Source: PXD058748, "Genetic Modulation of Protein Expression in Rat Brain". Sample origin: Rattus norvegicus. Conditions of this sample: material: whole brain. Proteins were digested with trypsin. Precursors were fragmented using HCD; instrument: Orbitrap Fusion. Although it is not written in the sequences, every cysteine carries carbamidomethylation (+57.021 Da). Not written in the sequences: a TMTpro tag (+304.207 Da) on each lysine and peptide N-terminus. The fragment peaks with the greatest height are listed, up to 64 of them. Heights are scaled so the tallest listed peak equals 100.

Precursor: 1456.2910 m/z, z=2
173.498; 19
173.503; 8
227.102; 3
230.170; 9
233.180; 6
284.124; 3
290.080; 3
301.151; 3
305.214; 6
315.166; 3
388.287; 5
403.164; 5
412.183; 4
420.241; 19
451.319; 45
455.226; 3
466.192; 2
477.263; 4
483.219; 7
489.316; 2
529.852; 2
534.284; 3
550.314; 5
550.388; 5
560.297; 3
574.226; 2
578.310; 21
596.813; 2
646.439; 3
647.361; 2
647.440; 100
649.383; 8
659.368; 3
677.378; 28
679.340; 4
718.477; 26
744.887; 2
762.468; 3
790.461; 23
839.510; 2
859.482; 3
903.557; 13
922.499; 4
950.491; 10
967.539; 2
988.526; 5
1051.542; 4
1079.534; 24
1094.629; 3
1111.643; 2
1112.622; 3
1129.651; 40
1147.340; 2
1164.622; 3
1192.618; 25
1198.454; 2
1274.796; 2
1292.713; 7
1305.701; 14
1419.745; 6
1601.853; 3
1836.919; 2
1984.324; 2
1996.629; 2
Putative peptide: DGTVLCELINSLYPEGQAPVK
Probability: 99%
PTMs: only the fixed ones | Elemental formula: C117[13C]14H213N27[15N]4O40S | Precursor mass error: +0.6 ppm | Matched intensity: 82% | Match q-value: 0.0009 | Protein: Transgelin-2 (Tagln2, Q5XFX0) | Location: 58-78 | Taxon: Rattus norvegicus | Observed mass: 2910.567 Da | Order not shown by the fragments: S11-L12, P14-E15, G16-Q17
Ions assigned:
- internal PE, 227.102
- internal PEG, 284.124
- internal CE, 290.080
- tag ion, 305.214
- internal INS, 315.166
- internal LCE, 403.164
- internal PEGQ, 412.183
- b1, 420.241
- y1, 451.319
- b2, 477.263
- internal PEGQA, 483.219
- a3, 550.314
- y2, 550.388
- b3-H2O, 560.297
- b3, 578.310
- y3, 647.440
- a4, 649.383
- b4-H2O, 659.368
- b4, 677.378
- y4, 718.477
- a5, 762.468
- b5, 790.461
- y6, 903.557
- a6, 922.499
- b6, 950.491
- a7, 1051.542
- b7, 1079.534
- y8-H2O, 1111.643
- y8-NH3, 1112.622
- y8, 1129.651
- a8, 1164.622
- b8, 1192.618
- y9, 1292.713
- b9, 1305.701
- b10, 1419.745
- b12-H2O, 1601.853